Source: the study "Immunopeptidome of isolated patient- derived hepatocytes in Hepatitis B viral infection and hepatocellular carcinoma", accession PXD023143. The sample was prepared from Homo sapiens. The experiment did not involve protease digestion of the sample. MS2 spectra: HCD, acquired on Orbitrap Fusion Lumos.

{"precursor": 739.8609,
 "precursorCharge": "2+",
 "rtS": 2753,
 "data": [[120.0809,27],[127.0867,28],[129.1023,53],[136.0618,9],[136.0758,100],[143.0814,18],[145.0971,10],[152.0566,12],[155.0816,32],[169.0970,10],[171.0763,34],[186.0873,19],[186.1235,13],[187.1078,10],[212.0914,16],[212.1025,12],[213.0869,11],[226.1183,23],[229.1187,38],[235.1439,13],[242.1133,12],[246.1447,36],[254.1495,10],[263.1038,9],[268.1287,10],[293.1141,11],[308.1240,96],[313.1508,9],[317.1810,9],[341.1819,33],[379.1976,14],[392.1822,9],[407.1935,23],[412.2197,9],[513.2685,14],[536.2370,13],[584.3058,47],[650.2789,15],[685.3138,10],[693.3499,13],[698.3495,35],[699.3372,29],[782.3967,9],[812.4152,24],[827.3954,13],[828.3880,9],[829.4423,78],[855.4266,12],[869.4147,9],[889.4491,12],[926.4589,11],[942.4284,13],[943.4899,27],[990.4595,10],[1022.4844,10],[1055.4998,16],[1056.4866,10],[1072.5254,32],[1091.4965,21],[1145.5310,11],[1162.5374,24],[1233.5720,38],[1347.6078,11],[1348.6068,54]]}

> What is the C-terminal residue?
Leucine or isoleucine, symbol L/I.

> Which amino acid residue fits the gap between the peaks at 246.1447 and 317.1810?
A difference of 71.0363 is observed; it matches alanine (A), residue mass 71.0371.

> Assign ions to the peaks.
136.0758  Y immonium
308.1240  b3
829.4423  y8
584.3058  int(PDKTAA)
1233.5720  b12
229.1187  y2-NH3
246.1447  y2
341.1819  int(PDK)
1072.5254  y10
943.4899  y9
812.4152  y8-NH3
1162.5374  b11
407.1935  b4
1091.4965  b10
186.0873  int(AN)
143.0814  int(AA)
1055.4998  y10-NH3
650.2789  b6
379.1976  a4
513.2685  int(PDKTA)
536.2370  b5
212.1025  int(NP)
213.0869  int(PD)
1347.6078  b13
926.4589  y9-NH3
990.4595  b9
317.1810  y3
392.1822  int(YVE)

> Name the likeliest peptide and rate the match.
1) SGYVENPDKTAANI | very strong, 99%

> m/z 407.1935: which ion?
m/z 407.1935 is due to b4, that is, the first 4 residues (SGYV), charge 1+.

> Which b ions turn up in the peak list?
b3, b4, b5, b6, b9, b10, b11, b12 and b13.

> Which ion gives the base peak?
m/z 136.0758 is labelled Y immonium, which refers to the immonium ion of tyrosine.